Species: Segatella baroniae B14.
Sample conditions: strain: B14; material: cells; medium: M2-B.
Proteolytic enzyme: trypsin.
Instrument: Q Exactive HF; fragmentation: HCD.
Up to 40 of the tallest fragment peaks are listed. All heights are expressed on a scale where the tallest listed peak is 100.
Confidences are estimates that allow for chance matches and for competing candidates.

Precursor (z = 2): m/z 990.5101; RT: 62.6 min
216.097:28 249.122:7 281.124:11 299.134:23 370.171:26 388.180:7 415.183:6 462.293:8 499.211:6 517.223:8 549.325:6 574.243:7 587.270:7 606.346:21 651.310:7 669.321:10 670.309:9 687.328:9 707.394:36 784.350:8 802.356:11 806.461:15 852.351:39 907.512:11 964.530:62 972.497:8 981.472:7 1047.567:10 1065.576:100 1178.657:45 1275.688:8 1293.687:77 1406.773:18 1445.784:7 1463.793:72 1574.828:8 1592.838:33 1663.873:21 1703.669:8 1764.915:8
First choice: NTTAEGLDITGTVTGSTTIK
Confidence in the match: 99%
Other contenders: -
Mods: none; Elemental formula: C82H142N22O34; Error: -0.1 ppm; Matched intensity: 89%; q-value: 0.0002; Source protein: Uncharacterized protein (PBR_0730, D8DT51); Residues: 35-54; Measured neutral mass: 1979.006 Da; Order not fixed by the main ion series: N1-T2, T17-K20
Fragment assignments:
462.293  y4
549.325  y5 +S
606.346  y6 +G
707.394  y7 +T
806.461  y8 +V
907.512  y9 +T
964.530  y10 +G
1065.576  y11 +T
1178.657  y12 +I
1293.687  y13 +D
1406.773  y14 +L
1463.793  y15 +G
1592.838  y16 +E
1663.873  y17 +A
1764.915  y18 +T
216.097  b2 +NT
388.180  b4 +TA
517.223  b5 +E
574.243  b6 +G
687.328  b7 +L
802.356  b8 +D
1047.567  y11-H2O
1275.688  y13-H2O
1445.784  y15-H2O
1574.828  y16-H2O
299.134  b3-H2O
370.171  b4-H2O
499.211  b5-H2O
669.321  b7-H2O
670.309  b7-NH3
784.350  b8-H2O
415.183  int(EGLD)